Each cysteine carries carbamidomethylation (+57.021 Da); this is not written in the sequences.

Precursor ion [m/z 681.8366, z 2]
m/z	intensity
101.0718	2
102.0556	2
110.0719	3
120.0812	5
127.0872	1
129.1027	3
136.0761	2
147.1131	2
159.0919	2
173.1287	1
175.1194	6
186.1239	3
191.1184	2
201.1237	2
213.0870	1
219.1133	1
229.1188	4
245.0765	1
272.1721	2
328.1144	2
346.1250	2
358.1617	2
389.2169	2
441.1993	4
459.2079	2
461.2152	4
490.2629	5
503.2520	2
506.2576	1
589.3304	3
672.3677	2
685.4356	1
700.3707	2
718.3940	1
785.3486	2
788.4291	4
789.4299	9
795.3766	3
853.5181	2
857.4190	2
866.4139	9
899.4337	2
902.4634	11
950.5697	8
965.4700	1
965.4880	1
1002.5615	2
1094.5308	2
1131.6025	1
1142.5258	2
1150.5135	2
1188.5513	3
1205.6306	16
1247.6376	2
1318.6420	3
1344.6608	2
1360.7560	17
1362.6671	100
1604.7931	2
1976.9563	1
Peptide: unknown

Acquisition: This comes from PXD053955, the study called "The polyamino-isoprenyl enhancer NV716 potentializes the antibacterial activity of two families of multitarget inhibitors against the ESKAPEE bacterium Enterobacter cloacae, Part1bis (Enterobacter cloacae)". The sample originates from Enterobacter cloacae. The digestion used trypsin. The peptides were measured on Q Exactive Plus. Multiply charged fragments may be listed at their singly charged m/z, since the data were charge-deconvoluted.